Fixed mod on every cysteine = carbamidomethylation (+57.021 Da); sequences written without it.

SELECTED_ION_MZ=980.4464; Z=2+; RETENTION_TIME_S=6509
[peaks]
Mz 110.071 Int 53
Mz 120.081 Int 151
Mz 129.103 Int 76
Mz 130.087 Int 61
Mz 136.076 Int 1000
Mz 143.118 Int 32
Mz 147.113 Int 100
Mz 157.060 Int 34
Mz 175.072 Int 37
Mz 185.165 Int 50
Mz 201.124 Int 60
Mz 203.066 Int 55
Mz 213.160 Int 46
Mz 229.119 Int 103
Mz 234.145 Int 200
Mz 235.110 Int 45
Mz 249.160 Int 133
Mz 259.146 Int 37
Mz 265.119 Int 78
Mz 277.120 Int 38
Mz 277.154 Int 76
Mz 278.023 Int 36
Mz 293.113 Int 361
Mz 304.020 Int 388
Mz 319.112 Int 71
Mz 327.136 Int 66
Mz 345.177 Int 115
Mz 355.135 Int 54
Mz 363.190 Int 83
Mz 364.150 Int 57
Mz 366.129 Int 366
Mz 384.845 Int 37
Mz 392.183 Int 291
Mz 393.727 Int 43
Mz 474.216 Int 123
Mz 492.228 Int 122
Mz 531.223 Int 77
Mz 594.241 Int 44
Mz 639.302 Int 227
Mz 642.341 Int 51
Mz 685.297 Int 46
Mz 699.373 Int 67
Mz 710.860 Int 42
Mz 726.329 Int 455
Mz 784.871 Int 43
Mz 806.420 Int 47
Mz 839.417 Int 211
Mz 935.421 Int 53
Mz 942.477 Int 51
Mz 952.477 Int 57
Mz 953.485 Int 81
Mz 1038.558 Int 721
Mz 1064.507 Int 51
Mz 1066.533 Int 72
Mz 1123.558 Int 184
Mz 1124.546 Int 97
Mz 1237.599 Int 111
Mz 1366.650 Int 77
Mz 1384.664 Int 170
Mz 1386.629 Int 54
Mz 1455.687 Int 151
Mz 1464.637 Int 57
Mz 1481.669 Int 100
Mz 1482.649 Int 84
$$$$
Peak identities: immonium F (120.081); y1-18 (129.103); y1-17 (130.087); immonium Y (136.076); y1 (147.113); a2 (175.072); int(LS) (201.124); b2 (203.066); int(LD) (229.119); y2 (234.145); int(SF) (235.110); int(YL-28) (249.160); int(FE) (277.120); int(YL) (277.154); y3-18 (345.177); y3 (363.190); int(SFE) (364.150); b3 (366.129); int(DYL) (392.183); y4-18 (474.216); y4 (492.228); b5 (594.241); y5 (639.302); y6 (726.329); y7 (839.417); y9 (1066.533); y10 (1123.558); y11 (1237.599); y12 (1366.650); y13-17 (1464.637); y13 (1481.669)
Best hit: SDYLDENGNLLSFEESK
Match confidence: 0.99
Also possible: n/a
Mods: none | Formula: C84H126N20O34 | Theoretical neutral mass: 1958.8745 Da | Explained intensity: 59% | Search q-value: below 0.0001 | Residues whose order the peaks leave open: S1-D2, N9-L10

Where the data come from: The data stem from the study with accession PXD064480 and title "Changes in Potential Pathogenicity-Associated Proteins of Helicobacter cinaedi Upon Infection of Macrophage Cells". Organism(s): Helicobacter cinaedi CCUG 18818 = ATCC BAA-847. Sample conditions: strain: ATCC BAA-847. The digestion used trypsin. The instrument in this experiment was Q Exactive HF.